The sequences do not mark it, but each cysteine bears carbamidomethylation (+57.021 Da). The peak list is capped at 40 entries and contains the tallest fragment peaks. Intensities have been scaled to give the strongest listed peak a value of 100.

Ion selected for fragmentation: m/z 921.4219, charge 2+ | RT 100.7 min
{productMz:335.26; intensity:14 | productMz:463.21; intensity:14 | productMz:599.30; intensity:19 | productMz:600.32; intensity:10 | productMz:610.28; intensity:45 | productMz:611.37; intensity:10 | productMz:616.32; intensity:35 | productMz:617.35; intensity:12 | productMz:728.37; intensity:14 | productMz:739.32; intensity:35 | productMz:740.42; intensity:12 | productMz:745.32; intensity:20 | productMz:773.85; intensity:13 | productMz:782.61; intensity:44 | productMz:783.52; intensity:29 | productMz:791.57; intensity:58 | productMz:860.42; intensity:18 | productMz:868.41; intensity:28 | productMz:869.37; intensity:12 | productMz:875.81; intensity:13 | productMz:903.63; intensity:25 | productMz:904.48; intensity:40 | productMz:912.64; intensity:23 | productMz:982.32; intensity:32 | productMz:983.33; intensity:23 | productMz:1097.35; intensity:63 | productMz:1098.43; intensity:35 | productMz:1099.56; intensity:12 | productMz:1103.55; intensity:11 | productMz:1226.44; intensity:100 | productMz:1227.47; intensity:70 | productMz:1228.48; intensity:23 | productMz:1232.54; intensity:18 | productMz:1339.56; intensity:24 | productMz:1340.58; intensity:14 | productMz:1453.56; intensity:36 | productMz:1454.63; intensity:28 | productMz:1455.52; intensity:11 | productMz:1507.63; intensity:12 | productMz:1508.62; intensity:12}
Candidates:
- FLQNLEDNEEFQGMK (prob. 99%)
Formula: C80H120N20O28S
Share of listed intensity explained: 79%
Backbone bonds with an ion: 11 of 14
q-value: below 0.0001
Precursor neutral mass: 1840.829 Da
Stretches of unproven order: F1-L2, G13-K15
Ions assigned: {"335.26": "y3", "463.21": "y4", "610.28": "y5", "739.32": "y6", "868.41": "y7", "982.32": "y8", "1097.35": "y9", "1226.44": "y10", "1339.56": "y11", "1453.56": "y12", "791.57": "y13++", "616.32": "b5", "745.32": "b6", "860.42": "b7", "1103.55": "b9", "1232.54": "b10", "1507.63": "b12", "599.30": "b5-NH3", "728.37": "b6-NH3", "912.64": "parent-H2O++", "611.37": "y5 isotope", "617.35": "b5 isotope", "740.42": "y6 isotope", "869.37": "y7 isotope", "983.33": "y8 isotope", "1098.43": "y9 isotope", "1227.47": "y10 isotope", "1340.58": "y11 isotope", "1454.63": "y12 isotope", "1508.62": "b12 isotope"}

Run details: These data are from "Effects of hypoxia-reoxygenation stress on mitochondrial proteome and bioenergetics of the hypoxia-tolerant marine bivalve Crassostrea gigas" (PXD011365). Organism(s): Magallana gigas. Digestion enzyme: trypsin. The experiment used CID for fragmentation. Low-resolution MS/MS; allow 0.5 m/z on fragment masses.